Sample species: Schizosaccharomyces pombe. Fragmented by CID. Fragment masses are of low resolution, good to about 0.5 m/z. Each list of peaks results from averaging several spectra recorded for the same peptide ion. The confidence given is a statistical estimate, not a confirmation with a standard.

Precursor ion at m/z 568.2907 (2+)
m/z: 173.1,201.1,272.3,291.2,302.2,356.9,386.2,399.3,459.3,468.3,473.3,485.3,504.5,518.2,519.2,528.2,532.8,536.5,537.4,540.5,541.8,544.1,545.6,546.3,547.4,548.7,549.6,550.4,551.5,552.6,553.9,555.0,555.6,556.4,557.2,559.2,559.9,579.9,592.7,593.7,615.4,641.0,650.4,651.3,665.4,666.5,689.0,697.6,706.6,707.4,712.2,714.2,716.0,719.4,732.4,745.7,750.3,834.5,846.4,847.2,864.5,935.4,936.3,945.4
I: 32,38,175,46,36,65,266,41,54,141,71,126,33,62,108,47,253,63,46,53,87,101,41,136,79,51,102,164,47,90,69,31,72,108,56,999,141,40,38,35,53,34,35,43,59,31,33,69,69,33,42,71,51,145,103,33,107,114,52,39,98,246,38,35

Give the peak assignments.
| m/z | ion |
|---|---|
| 272.3 | y2 |
| 386.2 | y3 |
| 485.3 | y4 |
| 719.4 | y6 |
| 834.5 | y7 |
| 935.4 | y8 |
| 201.1 | b2 |
| 302.2 | b3 |
| 651.3 | b6 |
| 750.3 | b7 |
| 864.5 | b8 |
| 399.3 | b4-H2O |
| 546.3 | b5-H2O |
| 732.4 | b7-H2O |
| 846.4 | b8-H2O |
| 173.1 | a2 |
| 468.3 | y4-NH3 or y8^2 |
| 559.2 | parent-H2O^2 |
| 936.3 | y8 M+1 |

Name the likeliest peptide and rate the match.
* SLTDFSVNPR, probability 0.99

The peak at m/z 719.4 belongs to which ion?
That's y6 at m/z 719.4, in other words the last 6 residues (FSVNPR), charge 1+.

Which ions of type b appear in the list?
b2, b3, b6, b7 and b8.